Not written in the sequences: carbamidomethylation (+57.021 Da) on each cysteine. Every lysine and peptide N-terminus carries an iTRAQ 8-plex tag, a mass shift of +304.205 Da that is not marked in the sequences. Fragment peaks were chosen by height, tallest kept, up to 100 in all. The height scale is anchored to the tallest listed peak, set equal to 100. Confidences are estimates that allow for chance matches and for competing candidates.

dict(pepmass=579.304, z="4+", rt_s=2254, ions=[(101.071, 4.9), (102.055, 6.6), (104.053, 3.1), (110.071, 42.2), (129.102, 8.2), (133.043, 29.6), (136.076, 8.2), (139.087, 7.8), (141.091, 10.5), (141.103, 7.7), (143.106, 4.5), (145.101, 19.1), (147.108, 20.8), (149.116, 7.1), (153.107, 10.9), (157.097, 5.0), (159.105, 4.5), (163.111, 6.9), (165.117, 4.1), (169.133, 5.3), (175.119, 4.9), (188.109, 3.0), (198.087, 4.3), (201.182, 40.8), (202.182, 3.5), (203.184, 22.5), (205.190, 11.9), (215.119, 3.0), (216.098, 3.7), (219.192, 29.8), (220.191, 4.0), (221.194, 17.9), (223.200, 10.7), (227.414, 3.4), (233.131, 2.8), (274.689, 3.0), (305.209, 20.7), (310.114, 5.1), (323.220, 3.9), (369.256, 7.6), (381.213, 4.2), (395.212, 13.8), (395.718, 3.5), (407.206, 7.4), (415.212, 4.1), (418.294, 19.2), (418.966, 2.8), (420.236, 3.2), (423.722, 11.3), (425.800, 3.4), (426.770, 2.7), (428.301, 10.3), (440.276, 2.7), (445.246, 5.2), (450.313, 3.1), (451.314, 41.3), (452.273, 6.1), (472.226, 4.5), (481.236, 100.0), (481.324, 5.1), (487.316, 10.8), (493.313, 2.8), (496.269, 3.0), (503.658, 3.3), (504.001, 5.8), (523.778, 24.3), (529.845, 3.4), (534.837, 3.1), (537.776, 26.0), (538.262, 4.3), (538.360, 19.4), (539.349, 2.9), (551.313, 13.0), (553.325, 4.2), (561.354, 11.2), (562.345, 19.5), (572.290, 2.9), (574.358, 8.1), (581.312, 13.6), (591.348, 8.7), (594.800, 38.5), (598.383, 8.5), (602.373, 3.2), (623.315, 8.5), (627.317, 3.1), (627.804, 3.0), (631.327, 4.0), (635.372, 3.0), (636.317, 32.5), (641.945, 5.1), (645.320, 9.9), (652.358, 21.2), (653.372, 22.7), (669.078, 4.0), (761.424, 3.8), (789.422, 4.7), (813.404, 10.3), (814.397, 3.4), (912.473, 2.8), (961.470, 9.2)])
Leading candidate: FEAHGDINTIVCN[Deamidated]SK, probable, 95%
PTMs: deamidation on N13 | Elemental formula: C86[13C]14H160N26[15N]2O32S | Bond coverage: 13 of 14 | Neutral mass: 2313.187 Da
Ions assigned:
imm. E 102.055
imm. H 110.071
imm. C(cam) 133.043
internal NT-H2O 198.087
internal NT 216.098
tag ion 305.209
internal HGD 310.114
b4++ 395.212
y4++ 407.206
b5++ 423.722
y1 451.314
b1 452.273
b6-H2O++ 472.226
b6++ 481.236
b7++ 537.776
a2 553.325
b2 581.312
b8++ 594.800
y3-H2O 635.372
b9-H2O++ 636.317
b9++ 645.320
b3 652.358
y3 653.372
a4 761.424
b4 789.422
y4 813.404
y5 912.473
b6 961.470

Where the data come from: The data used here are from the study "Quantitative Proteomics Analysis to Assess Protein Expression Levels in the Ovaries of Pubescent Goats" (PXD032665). The biological material was derived from Capra hircus. Experimental condition: strain: Anhui white goat; material: ovary; itraq mix: prepubertal and pubertal ovaries. Peptides were generated by digestion with trypsin. The data come from Q Exactive HF.